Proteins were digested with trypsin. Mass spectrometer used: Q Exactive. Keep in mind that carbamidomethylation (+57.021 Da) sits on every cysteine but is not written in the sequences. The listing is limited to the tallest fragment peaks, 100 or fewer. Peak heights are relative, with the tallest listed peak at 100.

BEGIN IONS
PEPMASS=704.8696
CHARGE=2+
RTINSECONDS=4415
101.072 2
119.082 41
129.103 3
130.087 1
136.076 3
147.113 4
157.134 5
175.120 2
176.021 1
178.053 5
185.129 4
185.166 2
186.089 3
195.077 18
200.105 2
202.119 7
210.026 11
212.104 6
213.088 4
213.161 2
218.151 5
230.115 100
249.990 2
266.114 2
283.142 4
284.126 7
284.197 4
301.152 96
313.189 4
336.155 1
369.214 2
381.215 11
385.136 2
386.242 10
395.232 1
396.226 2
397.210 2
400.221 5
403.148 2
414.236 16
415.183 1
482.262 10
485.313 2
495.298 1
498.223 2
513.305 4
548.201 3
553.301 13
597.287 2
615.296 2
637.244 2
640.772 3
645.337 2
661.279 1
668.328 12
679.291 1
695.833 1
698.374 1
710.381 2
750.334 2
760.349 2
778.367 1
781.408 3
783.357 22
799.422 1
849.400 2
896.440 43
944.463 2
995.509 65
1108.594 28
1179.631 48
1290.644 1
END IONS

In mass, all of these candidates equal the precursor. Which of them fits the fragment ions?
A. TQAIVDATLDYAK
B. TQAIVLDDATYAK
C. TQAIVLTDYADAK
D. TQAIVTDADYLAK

B, sequence TQAIVLDDATYAK.

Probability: 99%
Identified fragments: 101.07 Q immonium, 129.10 y1-H2O, 130.09 y1-NH3, 136.08 Y immonium, 147.11 y1, 157.13 AI-CO internal, 185.13 AI internal, 185.17 IV-CO internal, 200.11 QA internal, 202.12 a2, 212.10 b2-H2O, 213.09 b2-NH3, 213.16 IV internal, 218.15 y2, 230.12 b2, 283.14 b3-H2O, 284.13 b3-NH3, 284.20 AIV internal, 301.15 b3, 313.19 QAI internal, 336.16 ATY internal, 381.22 y3, 386.24 a4, 396.23 b4-H2O, 397.21 b4-NH3, 403.15 DDAT internal, 414.24 b4, 415.18 LDDA internal, 482.26 y4, 485.31 a5, 495.30 b5-H2O, 513.31 b5, 553.30 y5, 645.34 y12-H2O^2, 668.33 y6, 783.36 y7, 896.44 y8, 995.51 y9, 1108.59 y10, 1179.63 y11